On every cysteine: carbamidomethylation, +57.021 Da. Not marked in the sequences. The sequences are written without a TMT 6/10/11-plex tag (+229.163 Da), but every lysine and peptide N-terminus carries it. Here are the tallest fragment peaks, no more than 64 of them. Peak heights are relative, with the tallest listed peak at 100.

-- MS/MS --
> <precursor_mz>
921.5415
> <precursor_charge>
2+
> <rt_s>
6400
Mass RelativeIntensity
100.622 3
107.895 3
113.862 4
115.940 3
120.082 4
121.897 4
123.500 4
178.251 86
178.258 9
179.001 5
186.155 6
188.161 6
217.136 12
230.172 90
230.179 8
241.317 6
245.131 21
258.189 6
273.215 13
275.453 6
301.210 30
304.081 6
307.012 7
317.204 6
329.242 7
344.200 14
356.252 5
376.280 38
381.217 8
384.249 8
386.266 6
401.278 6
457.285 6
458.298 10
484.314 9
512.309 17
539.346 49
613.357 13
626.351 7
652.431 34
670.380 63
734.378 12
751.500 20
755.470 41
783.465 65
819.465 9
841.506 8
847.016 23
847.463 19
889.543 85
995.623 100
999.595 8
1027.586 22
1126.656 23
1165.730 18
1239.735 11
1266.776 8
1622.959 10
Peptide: AM(ox)QTGLPFVLYK, probability 99%
Calculated monoisotopic mass: 1841.0527 Da; Precursor mass error: +8.6 ppm; Bonds covered: 9 of 11; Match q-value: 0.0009; Species: Desulfitobacterium hafniense; Order not shown by the fragments: M2-Q3, P7-F8
Fragment matches: 120.082 imm F, 230.172 tag ion, 273.215 a1, 301.210 b1, 344.200 internal PFV, 376.280 y1, 384.249 b2-CH4SO, 457.285 internal LPFV, 512.309 b3-CH4SO, 539.346 y2, 613.357 b4-CH4SO, 652.431 y3, 670.380 b5-CH4SO, 734.378 b5, 751.500 y4, 783.465 b6-CH4SO, 819.465 a6, 847.463 b6, 889.543 precursor-CH4SO(2+), 995.623 y6, 1027.586 b8-CH4SO, 1126.656 b9-CH4SO, 1165.730 y8, 1239.735 b10-CH4SO, 1266.776 y9

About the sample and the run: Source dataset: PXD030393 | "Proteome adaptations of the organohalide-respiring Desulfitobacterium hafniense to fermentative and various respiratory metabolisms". The biological source of the sample is Desulfitobacterium hafniense DCB-2. Experimental condition: strain: DCB-2; material: cells; extract: OFF-Gel peptide fraction; fraction: 12. Enzyme: trypsin. How were the spectra acquired? On Orbitrap Fusion Lumos, using HCD.